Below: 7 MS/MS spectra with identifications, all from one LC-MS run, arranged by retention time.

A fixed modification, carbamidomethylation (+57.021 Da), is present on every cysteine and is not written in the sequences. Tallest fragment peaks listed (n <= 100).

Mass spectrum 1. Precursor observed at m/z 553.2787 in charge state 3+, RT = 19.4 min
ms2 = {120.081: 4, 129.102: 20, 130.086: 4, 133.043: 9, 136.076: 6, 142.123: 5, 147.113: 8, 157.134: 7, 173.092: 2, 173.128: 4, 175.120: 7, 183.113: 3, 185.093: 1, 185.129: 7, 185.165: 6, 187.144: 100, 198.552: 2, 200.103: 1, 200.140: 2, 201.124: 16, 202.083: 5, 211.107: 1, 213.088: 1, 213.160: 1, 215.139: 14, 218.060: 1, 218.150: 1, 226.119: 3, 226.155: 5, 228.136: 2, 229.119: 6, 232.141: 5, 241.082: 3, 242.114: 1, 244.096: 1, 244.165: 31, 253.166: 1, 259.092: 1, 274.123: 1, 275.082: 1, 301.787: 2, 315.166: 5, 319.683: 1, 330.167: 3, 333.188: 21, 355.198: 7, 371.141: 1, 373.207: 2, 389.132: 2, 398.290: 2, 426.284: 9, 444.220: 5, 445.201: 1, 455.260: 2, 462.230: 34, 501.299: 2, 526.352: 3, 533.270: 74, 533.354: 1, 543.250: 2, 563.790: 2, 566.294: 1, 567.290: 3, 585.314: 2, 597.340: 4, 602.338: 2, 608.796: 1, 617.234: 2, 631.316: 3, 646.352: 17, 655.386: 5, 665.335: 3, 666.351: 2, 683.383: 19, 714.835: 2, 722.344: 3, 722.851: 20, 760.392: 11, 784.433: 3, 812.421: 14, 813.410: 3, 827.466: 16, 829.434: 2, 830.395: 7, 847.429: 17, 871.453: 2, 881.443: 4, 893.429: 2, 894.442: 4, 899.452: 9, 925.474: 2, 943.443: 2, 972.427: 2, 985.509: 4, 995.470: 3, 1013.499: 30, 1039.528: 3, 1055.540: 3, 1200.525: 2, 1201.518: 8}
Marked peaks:
* 147.11 = y1
* 244.17 = y2
* 373.21 = y3
* 501.30 = y4
* 827.47 = y7
* 1055.54 = y9
* 722.34 = y12++
* 215.14 = b2
* 330.17 = b3
* 129.10 = y1-H2O
* 130.09 = y1-NH3
* 226.16 = y2-H2O
* 355.20 = y3-H2O
* 585.31 = y5-NH3
* 187.14 = a2
* 455.26 = int. PQTK
* 133.04 = imm. C(cam)
Proposed peptides:
  TIDLCNNPQTKEPK (prob. 0.99)
Mass error: +0.1 ppm; Backbone bonds with an ion: 8 of 13; Source protein: UDP-glucose:glycoprotein glucosyltransferase (SMACR_03536, A0A8S9A3Y6); Organism: Sordaria macrospora
Probable co-eluting peptide: IRGVQEESNLAETGR [z=3] - y1 175.12, y2 232.14, y3 333.19, b4 426.28, y4 462.23, y5 533.27, y6 646.35, b6 683.38, y7 760.39, b7 812.42, y8 847.43, b8 899.45, b9 1013.50

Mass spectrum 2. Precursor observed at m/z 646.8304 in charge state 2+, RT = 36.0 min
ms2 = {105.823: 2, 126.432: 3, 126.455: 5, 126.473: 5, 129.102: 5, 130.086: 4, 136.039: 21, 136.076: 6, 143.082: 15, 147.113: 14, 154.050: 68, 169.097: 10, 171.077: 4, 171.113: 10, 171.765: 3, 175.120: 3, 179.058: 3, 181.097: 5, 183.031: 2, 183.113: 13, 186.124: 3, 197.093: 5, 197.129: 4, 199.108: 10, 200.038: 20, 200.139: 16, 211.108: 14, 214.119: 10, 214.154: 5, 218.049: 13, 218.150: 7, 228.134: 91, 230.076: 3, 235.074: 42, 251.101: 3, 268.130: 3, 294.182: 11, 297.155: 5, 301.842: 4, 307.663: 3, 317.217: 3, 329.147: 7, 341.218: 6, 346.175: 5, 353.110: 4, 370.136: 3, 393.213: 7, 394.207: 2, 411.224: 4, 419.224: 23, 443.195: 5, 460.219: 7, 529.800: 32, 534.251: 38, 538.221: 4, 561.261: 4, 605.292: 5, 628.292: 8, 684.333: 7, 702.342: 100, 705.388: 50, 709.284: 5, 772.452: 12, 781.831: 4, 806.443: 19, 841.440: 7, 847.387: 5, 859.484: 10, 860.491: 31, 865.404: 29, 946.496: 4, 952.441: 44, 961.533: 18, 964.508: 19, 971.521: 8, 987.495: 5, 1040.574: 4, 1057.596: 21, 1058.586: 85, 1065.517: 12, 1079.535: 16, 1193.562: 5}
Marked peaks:
* 147.11 = y1
* 294.18 = y2
* 705.39 = y6
* 806.44 = y7
* 964.51 = y9
* 1079.54 = y10
* 214.12 = b2
* 329.15 = b3
* 129.10 = y1-H2O
* 130.09 = y1-NH3
* 946.50 = y9-H2O
* 197.09 = b2-NH3
* 186.12 = a2
Proposed peptides:
  VNDGTTPNSLFK (prob. 0.90)
Mass error: +4.2 ppm; Backbone bonds with an ion: 6 of 11; Source protein: Vacuolar protein sorting-associated protein (SMACR_09548, A0A8S8ZY54); Organism: Sordaria macrospora

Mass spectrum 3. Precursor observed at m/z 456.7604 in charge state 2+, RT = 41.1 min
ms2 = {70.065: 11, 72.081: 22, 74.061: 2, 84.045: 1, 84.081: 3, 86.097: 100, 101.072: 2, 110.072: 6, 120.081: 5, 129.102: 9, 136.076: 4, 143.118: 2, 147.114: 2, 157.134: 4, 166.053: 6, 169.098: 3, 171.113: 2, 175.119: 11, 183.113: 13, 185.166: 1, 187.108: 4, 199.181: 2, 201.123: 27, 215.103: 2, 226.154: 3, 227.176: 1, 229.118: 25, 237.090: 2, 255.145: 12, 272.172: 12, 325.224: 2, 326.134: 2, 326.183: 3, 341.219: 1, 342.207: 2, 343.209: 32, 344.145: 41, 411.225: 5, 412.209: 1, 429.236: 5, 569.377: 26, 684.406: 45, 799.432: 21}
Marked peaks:
* 175.12 = y1
* 272.17 = y2
* 343.21 = y3
* 569.38 = y5
* 684.41 = y6
* 799.43 = y7
* 229.12 = b2
* 344.15 = b3
* 255.15 = y2-NH3
* 326.18 = y3-NH3
* 326.13 = b3-H2O
* 201.12 = a2
* 169.10 = int. AP
* 199.18 = int. LL-CO
* 227.18 = int. LL
* 70.07 = imm. P
* 86.10 = imm. L/I
Proposed peptides:
  LDDLLAPR (prob. 0.99)
Mass error: -1.5 ppm; Backbone bonds with an ion: 6 of 7; Source protein: Dynactin subunit (SMACR_01640, A0A8S9A536); Organism: Sordaria macrospora

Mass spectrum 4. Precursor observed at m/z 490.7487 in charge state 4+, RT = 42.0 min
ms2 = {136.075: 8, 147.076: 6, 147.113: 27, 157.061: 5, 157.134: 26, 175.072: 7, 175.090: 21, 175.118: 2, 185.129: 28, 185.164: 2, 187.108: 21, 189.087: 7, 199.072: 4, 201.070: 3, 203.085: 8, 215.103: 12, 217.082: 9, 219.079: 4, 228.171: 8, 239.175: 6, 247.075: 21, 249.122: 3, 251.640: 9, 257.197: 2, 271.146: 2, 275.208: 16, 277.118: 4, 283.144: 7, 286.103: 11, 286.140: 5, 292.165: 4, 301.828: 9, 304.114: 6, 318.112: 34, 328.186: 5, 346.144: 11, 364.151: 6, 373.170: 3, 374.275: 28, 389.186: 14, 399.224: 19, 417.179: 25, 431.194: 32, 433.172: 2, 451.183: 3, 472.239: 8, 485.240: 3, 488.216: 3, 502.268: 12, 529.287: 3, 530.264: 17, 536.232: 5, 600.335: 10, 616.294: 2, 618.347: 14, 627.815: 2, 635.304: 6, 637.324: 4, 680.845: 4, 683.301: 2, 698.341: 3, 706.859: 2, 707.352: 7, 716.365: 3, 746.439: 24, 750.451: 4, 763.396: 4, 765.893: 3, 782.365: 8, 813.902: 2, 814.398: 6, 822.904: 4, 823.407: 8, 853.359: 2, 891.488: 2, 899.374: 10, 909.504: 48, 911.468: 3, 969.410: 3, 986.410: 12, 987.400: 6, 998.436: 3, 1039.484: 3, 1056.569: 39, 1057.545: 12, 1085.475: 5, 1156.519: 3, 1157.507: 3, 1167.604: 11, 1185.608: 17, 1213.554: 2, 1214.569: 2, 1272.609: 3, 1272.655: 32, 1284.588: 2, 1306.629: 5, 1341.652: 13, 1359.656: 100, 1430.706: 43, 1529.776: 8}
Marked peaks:
* 147.11 = y1
* 275.21 = y2
* 374.28 = y3
* 618.35 = y5
* 746.44 = y6
* 909.50 = y7
* 1056.57 = y8
* 1185.61 = y9
* 1272.66 = y10
* 1359.66 = y11
* 1430.71 = y12
* 1529.78 = y13
* 822.90 = y14++
* 616.29 = y16+++
* 185.13 = b2
* 431.19 = b4
* 530.26 = b5
* 257.20 = y2-H2O
* 600.34 = y5-H2O
* 891.49 = y7-H2O
* 1167.60 = y9-H2O
* 627.82 = y10-H2O++
* 1341.65 = y11-H2O
* 706.86 = y12-H2O++
* 707.35 = y12-NH3++
* 813.90 = y14-H2O++
* 814.40 = y14-NH3++
* 157.13 = a2
* 502.27 = a5
* 147.08 = int. SS-CO
* 157.06 = int. SS-H2O
* 175.07 = int. SS
* 175.09 = int. AM-CO
* 187.11 = int. DV-CO
* 189.09 = int. SE-CO
* 199.07 = int. SE-H2O
* 203.09 = int. AM
* 215.10 = int. DV
* 217.08 = int. SE
* 219.08 = int. MD-CO
* 228.17 = int. VK
* 247.08 = int. MD
* 249.12 = int. EF-CO
* 277.12 = int. EF
* 286.10 = int. SSE-H2O
* 286.14 = int. DVA
* 292.17 = int. YK
* 304.11 = int. SSE
* 318.11 = int. AMD
* 346.14 = int. MDV
* 364.15 = int. SEF
* 373.17 = int. KED
* 417.18 = int. AMDV
* 451.18 = int. SSEF
* 472.24 = int. KEDV
* 536.23 = int. YKED
* 136.08 = imm. Y
Proposed peptides:
  IAMDVASSEFYKEDVKK (prob. 0.99)
Mass error: -0.1 ppm; Backbone bonds with an ion: 15 of 16; Source protein: Enolase (SMACR_00379, A0A8S8ZQ61); Organism: Sordaria macrospora

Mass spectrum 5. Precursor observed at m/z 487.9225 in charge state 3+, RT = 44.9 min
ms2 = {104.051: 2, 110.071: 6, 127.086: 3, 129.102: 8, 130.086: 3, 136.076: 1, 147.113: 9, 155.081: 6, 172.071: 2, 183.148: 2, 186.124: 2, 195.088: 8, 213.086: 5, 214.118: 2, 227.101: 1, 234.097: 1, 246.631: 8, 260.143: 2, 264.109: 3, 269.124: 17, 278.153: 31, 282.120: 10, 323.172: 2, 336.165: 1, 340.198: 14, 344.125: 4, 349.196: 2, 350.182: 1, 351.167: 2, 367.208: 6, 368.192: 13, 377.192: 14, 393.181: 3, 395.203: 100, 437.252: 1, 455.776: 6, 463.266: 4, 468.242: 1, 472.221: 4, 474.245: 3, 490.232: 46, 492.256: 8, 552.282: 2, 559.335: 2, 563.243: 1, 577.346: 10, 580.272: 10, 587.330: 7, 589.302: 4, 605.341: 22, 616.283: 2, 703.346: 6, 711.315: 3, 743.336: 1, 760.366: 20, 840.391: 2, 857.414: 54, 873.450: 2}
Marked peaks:
* 147.11 = y1
* 278.15 = y2
* 393.18 = y3
* 490.23 = y4
* 589.30 = y5
* 703.35 = y6
* 760.37 = y7
* 857.41 = y8
* 195.09 = b2
* 282.12 = b3
* 395.20 = b4
* 492.26 = b5
* 246.63 = b5++
* 605.34 = b6
* 873.45 = b9
* 129.10 = y1-H2O
* 130.09 = y1-NH3
* 260.14 = y2-H2O
* 472.22 = y4-H2O
* 743.34 = y7-NH3
* 840.39 = y8-NH3
* 264.11 = b3-H2O
* 377.19 = b4-H2O
* 474.25 = b5-H2O
* 587.33 = b6-H2O
* 367.21 = a4
* 577.35 = a6
* 127.09 = int. PG-CO
* 155.08 = int. PG
* 172.07 = int. GN
* 186.12 = int. NV-CO
* 213.09 = int. PD
* 214.12 = int. NV
* 269.12 = int. PGN
* 344.13 = int. PDM
* 368.19 = int. PGNV
* 580.27 = int. PGNVPD
* 104.05 = imm. M
* 110.07 = imm. H
Proposed peptides:
  HGSLPLPGNVPDMK (prob. 0.99)
Mass error: +0.7 ppm; Backbone bonds with an ion: 12 of 13; Source protein: NEDD8-activating enzyme E1 regulatory subunit (SMACR_03792, A0A8S9A5Z7); Organism: Sordaria macrospora

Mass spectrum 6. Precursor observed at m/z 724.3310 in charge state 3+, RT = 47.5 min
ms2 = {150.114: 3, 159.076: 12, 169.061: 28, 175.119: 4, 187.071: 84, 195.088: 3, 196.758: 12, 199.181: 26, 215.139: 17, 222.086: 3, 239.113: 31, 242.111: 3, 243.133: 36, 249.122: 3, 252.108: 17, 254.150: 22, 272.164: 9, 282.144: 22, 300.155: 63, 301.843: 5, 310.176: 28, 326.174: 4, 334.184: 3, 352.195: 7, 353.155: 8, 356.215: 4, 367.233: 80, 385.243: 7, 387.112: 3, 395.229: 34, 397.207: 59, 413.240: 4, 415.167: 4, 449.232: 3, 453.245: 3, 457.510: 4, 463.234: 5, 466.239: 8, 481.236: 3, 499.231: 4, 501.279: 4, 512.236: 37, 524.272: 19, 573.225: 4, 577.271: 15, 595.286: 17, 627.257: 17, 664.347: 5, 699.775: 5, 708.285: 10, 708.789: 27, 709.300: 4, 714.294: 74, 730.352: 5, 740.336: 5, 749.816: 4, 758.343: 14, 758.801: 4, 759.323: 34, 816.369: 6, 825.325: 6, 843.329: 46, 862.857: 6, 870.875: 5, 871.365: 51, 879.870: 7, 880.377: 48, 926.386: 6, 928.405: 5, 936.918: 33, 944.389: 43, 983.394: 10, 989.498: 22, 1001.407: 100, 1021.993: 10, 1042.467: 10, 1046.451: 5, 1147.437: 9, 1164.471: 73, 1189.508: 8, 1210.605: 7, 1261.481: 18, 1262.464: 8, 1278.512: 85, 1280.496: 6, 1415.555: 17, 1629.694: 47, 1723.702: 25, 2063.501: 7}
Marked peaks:
* 310.18 = y2
* 397.21 = y3
* 512.24 = y4
* 627.26 = y5
* 714.29 = y6
* 843.33 = y7
* 944.39 = y8
* 1001.41 = y9
* 1164.47 = y10
* 1278.51 = y11
* 1415.56 = y12
* 708.29 = y12++
* 758.80 = y13++
* 1629.69 = y14
* 879.87 = y15++
* 187.07 = b2
* 300.16 = b3
* 413.24 = b4
* 825.33 = y7-H2O
* 926.39 = y8-H2O
* 983.39 = y9-H2O
* 1147.44 = y10-NH3
* 1261.48 = y11-NH3
* 699.78 = y12-NH3++
* 749.82 = y13-H2O++
* 870.88 = y15-H2O++
* 871.37 = y15-NH3++
* 169.06 = b2-H2O
* 282.14 = b3-H2O
* 395.23 = b4-H2O
* 524.27 = b5-H2O
* 989.50 = b9-H2O
* 577.27 = b10-NH3++
* 159.08 = a2
* 272.16 = a3
* 385.24 = a4
* 215.14 = int. LT
* 239.11 = int. TH
* 243.13 = int. IE
* 252.11 = int. HN
* 334.18 = int. LTH-H2O
* 352.20 = int. LTH
* 353.16 = int. THN
* 356.22 = int. LIE
* 466.24 = int. LTHN
* 481.24 = int. ELTH
Proposed peptides:
  EGLIELTHNYGTESDDSYK (prob. 0.99)
Mass error: +0.4 ppm; Backbone bonds with an ion: 16 of 18; Source protein: Lactoylglutathione lyase (SMACR_03451, A0A8S8ZWS3); Organism: Sordaria macrospora

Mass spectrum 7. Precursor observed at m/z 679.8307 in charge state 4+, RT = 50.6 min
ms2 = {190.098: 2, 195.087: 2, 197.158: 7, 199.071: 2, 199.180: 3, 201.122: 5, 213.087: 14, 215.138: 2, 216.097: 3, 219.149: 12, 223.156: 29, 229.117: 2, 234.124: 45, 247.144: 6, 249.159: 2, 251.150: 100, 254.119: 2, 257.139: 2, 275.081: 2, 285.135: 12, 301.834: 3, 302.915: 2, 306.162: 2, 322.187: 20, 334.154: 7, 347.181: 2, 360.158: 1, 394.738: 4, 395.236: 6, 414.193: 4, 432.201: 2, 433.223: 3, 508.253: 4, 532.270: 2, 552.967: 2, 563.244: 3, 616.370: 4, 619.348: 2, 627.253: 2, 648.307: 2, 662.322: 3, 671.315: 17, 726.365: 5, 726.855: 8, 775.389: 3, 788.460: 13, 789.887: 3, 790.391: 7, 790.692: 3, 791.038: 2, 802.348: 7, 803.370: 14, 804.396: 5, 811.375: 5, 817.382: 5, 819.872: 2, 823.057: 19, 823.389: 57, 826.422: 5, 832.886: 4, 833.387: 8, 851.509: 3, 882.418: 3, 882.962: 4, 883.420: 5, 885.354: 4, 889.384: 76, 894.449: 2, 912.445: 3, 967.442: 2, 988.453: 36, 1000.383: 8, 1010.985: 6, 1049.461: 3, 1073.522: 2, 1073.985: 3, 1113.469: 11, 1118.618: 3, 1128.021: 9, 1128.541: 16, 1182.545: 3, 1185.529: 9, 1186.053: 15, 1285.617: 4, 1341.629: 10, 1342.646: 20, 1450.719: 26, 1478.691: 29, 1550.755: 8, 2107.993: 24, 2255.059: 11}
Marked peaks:
* 322.19 = y2
* 508.25 = y4
* 671.32 = y5
* 802.35 = y6
* 889.38 = y7
* 988.45 = y8
* 1182.55 = y10
* 251.15 = b2
* 433.22 = y3-H2O
* 823.39 = y15-H2O++
* 223.16 = a2
* 360.16 = int. PDF
Proposed peptides:
  LHPDFSSLRPGPTEGHVSMYGEFR (prob. 0.90)
Mass error: +2.7 ppm; Backbone bonds with an ion: 8 of 23; Source protein: Glutamine synthetase (SMACR_07837, A0A8S8ZSJ5); Organism: Sordaria macrospora

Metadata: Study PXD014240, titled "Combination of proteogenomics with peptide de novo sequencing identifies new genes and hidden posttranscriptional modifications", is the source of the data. Sample source (organism): Sordaria macrospora. Peptides were generated by digestion with trypsin.